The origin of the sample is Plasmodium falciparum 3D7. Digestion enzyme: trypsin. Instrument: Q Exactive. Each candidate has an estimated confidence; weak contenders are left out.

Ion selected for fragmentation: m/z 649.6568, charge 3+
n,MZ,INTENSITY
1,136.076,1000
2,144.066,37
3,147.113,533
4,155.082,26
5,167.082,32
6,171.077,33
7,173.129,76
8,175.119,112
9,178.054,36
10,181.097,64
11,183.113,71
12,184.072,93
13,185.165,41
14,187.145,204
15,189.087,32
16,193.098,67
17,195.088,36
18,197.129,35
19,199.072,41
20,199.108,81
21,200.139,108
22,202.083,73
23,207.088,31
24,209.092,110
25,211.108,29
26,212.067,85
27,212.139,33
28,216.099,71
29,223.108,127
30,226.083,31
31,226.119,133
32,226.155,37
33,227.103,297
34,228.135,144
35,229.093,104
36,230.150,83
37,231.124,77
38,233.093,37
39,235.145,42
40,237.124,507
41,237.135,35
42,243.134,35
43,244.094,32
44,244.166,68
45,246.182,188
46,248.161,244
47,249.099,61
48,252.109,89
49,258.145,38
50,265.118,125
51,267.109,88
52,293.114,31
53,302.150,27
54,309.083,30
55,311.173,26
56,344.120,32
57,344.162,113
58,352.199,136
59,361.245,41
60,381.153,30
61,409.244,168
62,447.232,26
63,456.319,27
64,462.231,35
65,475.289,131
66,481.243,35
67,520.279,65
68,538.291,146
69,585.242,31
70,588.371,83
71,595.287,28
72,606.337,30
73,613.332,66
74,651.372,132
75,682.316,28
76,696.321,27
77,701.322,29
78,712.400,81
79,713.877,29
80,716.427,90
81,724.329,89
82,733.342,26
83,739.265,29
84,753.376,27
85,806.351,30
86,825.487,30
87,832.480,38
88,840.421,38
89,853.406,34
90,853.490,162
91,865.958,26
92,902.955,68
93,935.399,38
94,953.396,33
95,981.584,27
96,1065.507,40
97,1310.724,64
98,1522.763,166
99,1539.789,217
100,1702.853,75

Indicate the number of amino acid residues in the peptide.
A total of 16 residues.

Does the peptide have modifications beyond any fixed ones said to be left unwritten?
Yes. What should be reported: acetylation on the N-terminus.

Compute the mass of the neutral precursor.
Neutral mass: 1945.949 Da; formula: (m/z − 1.00728) × 3.

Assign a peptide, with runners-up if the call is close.
(+42.01)-TTYNDNTNKHQINITK - high, 99%

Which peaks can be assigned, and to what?
147.113 y1+
248.161 y2+
361.245 y3+
475.289 y4+
588.371 y5+
716.427 y6+
853.490 y7+
981.584 y8+
1310.724 y11+
1539.789 y13+
1702.853 y14+
144.066 b1+
230.150 y2-H2O+
1522.763 y13-NH3+
227.103 b2-H2O+
344.120 int NDN
136.076 imm Y
Another precursor seems to contribute: TIHENENDNNNLEYVK (3+, m/z 649.30): y2+ 246.182, b3+ 352.199, y3+ 409.244, b4+ 481.243, y4+ 538.291, b5+ 595.287, y5+ 651.372, b6+ 724.329, b8+ 953.396